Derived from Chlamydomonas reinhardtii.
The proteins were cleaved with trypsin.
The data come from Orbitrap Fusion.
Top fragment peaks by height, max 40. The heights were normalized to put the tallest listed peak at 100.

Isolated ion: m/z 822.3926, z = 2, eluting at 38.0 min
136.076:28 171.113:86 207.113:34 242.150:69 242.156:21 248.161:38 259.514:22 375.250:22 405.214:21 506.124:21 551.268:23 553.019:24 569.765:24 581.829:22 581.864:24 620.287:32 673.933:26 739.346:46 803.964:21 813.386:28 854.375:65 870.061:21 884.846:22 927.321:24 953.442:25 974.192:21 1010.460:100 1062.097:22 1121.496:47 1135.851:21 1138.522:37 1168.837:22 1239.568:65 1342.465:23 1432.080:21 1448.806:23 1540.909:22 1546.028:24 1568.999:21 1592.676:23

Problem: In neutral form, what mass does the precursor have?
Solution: Taking the proton mass 1.00728 off the m/z and then multiplying by 2 gives 1642.771 Da.

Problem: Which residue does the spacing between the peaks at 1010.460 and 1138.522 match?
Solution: That is a gap of 128.062, so it matches glutamine (Q) (residue mass 128.059).

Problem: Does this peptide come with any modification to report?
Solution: No, none to report.

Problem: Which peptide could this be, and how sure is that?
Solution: VAAYTQGVDTSSTDTK, 99%

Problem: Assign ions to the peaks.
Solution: y2 (248.161); y5 (551.268); y7 (739.346); y8 (854.375); y9 (953.442); y10 (1010.460); y11 (1138.522); y11++ (569.765); y12 (1239.568); y12++ (620.287); b2 (171.113); b3 (242.150); b4 (405.214); y11-NH3 (1121.496); precursor-H2O++ (813.386); immonium Y (136.076)

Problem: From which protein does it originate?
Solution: CCT-theta (CHLRE_03g168450v5, A8IF08), residues 240 to 255.

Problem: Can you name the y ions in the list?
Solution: y2, y5, y7, y8, y9, y10, y11 and y12.